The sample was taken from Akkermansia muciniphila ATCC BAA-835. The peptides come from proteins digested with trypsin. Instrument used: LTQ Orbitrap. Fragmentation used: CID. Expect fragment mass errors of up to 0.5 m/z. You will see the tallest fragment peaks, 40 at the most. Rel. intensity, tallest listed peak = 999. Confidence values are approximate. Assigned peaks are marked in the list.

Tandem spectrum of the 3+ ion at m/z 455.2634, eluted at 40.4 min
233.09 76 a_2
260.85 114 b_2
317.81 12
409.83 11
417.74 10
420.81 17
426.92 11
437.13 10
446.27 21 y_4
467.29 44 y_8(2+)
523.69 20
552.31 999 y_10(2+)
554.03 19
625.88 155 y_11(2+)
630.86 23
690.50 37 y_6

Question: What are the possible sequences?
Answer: LFGLDKPFGTIR (prob. 99%)